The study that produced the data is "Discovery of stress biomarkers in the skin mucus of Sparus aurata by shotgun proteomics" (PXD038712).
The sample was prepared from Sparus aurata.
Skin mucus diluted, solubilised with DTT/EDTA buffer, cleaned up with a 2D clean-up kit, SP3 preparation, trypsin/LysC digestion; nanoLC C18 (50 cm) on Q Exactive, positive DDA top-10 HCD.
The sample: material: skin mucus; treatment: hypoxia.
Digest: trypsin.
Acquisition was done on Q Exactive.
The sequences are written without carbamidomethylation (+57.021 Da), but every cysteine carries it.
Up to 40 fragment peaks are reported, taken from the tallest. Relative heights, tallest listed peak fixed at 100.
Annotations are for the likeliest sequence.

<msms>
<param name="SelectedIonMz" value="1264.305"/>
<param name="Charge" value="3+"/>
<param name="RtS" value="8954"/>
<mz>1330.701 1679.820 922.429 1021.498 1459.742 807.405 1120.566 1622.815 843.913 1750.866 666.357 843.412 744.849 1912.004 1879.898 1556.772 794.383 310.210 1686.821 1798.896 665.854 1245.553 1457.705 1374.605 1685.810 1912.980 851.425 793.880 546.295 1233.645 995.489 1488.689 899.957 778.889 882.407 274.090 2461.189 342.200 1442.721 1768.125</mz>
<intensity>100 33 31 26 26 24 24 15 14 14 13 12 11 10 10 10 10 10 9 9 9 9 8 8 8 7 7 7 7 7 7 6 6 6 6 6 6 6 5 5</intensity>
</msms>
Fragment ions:
y5+: 546.295
y7+: 807.405
y8+: 922.429
y9+: 1021.498
y10+: 1120.566
y11+: 1233.645
y12+: 1330.701
y12++: 665.854
y13+: 1459.742
y14+: 1622.815
y15+: 1679.820
y16+: 1750.866
y17+: 1879.898
b15+: 1457.705
b16+: 1556.772
b16++: 778.889
b17+: 1685.810
b17++: 843.412
b18+: 1798.896
b18++: 899.957
b19+: 1912.004
b24+: 2461.189
y13-NH3+: 1442.721
internal-PIV: 310.210
internal-VEL: 342.200
y12++ iso1: 666.357
b17++ iso1: 843.913
b17+ iso1: 1686.821
Peptide call: VLVTGGGGYIGSHCVVELIEAGYEPIVVDNFSNAVR
Confidence in the match: 0.90
Elemental formula: C169H264N44O53S
Monoisotopic mass: 3789.9036 Da
Intensity explained: 84%
Cleavages seen: 16 of 35
Protein match: UDP-glucose 4-epimerase (GALE, A0A671YU19)
Location: 5-40
Taxon: Sparus aurata
Residues the ladder does not order: V1-V15, N30-F31, S32-R36